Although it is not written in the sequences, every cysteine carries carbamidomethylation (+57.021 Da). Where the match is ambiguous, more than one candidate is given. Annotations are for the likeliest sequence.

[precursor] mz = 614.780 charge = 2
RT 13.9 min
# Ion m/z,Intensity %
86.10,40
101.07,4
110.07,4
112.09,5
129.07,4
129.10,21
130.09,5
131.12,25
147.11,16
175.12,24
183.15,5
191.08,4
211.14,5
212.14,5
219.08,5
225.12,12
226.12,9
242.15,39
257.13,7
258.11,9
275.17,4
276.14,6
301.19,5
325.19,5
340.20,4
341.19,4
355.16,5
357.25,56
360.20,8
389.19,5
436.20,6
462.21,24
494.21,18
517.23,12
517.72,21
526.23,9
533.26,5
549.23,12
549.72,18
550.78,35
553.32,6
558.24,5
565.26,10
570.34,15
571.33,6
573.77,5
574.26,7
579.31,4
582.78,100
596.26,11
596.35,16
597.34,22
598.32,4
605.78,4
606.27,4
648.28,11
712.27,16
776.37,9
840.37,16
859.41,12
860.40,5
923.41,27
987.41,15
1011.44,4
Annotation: y1 at 175.12, y3 at 436.20, y5 at 712.27, y6 at 840.37, y7 at 987.41, y7²⁺ at 494.21, y8²⁺ at 558.24, b2 at 242.15, b3 at 389.19, y5-CH4SO at 648.28, y6-CH4SO at 776.37, y7-CH4SO at 923.41, y7-CH4SO²⁺ at 462.21, y8-CH4SO²⁺ at 526.23, y8-H2O²⁺ at 549.23, y8-NH3²⁺ at 549.72, b2-NH3 at 225.12, b3-CH4SO at 325.19, prec-CH4SO²⁺ at 582.78, prec-NH3²⁺ at 606.27, immonium L/I at 86.10, immonium Q at 101.07, immonium R-NH3 at 112.09
Interpretation: LQM[Oxidation]KEM[Oxidation]TCR (prob. 99%)
Mods: oxidation on M3 and oxidation on M6 | Chemical formula: C47H85N15O17S3 | Backbone bonds with an ion: 6 of 8 | Observed mass: 1227.545 Da | Stretches of unproven order: E5-M6, T7-C8

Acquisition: This one is from Homo sapiens. Digested with trypsin. Instrument: Q Exactive Plus, HCD.